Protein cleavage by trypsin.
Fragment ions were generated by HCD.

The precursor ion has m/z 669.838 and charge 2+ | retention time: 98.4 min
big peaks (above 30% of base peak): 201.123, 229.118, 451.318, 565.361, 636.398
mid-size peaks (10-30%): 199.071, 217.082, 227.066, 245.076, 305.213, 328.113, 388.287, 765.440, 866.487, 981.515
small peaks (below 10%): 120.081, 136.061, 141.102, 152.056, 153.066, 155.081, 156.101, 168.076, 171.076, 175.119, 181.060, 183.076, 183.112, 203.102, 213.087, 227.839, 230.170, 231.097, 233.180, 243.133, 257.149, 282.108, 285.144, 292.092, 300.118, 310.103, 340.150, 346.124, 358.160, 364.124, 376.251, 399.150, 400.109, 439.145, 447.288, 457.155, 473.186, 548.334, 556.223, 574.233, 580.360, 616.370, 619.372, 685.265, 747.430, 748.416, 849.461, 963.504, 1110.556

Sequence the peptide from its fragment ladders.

The neutral mass of the precursor (m/z 669.838, 2+) is 1337.661 Da.

Series: y; read from: C-terminus; start: water plus a proton (19.018):
y1 451.318: +432.300 = K(+304.21)
y2 565.361: +114.043 = N
y3 636.398: +71.037 = A
y4 765.440: +129.042 = E
y5 866.487: +101.047 = T
y6 981.515: +115.028 = D
y7 1110.556: +129.041 = E
Delta (MH+ - last y): 228.11 = a gap, perhaps D + L/I, or E + V, or M + P

Series: b; read from: N-terminus; start: a proton (1.007):
b2 229.118: +228.111 = a gap, perhaps D + L/I, or E + V, or M + P
b3 358.160: +129.042 = E
b4 473.186: +115.026 = D
b5 574.233: +101.047 = T

Combined: (228.111 Da)EDTEANK[TMTpro]. These steps give only the mass of each gap.

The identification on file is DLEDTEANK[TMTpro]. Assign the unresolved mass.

228.111 Da is DL, whose residues add up to 228.111.
The peptide's calculated mass is 1337.664 Da.

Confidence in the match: almost certain
Ion assignments: {"internal-DT-H2O": 199.071, "a2": 201.123, "internal-TE-CO": 203.102, "internal-TE-H2O": 213.087, "internal-DT": 217.082, "internal-ED-H2O": 227.066, "b2": 229.118, "internal-TE": 231.097, "internal-LE": 243.133, "internal-ED": 245.076, "tag ion": 305.213, "internal-EDT-H2O": 328.113, "b3-H2O": 340.150, "internal-EDT": 346.124, "b3": 358.160, "y1": 451.318, "b4": 473.186, "y2-NH3": 548.334, "b5-H2O": 556.223, "y2": 565.361, "b5": 574.233, "y3-NH3": 619.372, "y3": 636.398, "b6-H2O": 685.265, "y4-H2O": 747.430, "y4-NH3": 748.416, "y4": 765.440, "y5-NH3": 849.461, "y5": 866.487, "y6-H2O": 963.504, "y6": 981.515, "y7": 1110.556}